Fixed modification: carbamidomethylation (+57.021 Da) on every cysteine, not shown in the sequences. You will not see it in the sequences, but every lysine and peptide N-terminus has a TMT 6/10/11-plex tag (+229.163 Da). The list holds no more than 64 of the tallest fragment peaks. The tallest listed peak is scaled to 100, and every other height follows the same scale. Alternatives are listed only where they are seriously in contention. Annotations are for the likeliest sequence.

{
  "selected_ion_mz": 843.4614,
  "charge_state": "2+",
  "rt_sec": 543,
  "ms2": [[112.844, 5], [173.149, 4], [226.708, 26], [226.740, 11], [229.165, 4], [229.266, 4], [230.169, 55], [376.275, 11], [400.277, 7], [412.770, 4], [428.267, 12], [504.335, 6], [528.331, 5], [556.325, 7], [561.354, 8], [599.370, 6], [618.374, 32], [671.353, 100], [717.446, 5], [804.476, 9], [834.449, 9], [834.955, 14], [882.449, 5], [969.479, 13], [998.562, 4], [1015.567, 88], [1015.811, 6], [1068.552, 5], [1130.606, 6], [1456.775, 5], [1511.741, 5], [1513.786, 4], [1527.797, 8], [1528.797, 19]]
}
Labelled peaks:
mz,ion
376.275,y1 +K
504.335,y3 +GA
561.354,y4 +G
618.374,y5 +G
717.446,y6 +V
804.476,y7 +S
1015.567,y9 +PN
1130.606,y10 +D
428.267,b2 +PT
556.325,b3 +Q
671.353,b4 +D
882.449,b6 +PN
969.479,b7 +S
1068.552,b8 +V
400.277,a2
528.331,a3
834.449,p-H2O 2+
834.955,p-NH3 2+
230.169,intact tag
Best candidate: PTQDPNSVGGGAK
Match confidence: 0.99
Modified residues: only the fixed ones | Formula: C66[13C]8H122N18[15N]2O24 | Calculated monoisotopic mass: 1684.9150 Da | Mass error: -4.0 ppm | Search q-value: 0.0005 | From protein: 26S proteasome non-ATPase regulatory subunit 2 homolog A (RPN1A, Q9SIV2) | Residues: 3-15 | Termini: one end was not made by the enzyme

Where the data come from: This one is from Arabidopsis thaliana. Conditions of this sample: material: whole seedlings. Digestion enzyme: trypsin. The instrument was Q Exactive, and the fragmentation method was HCD.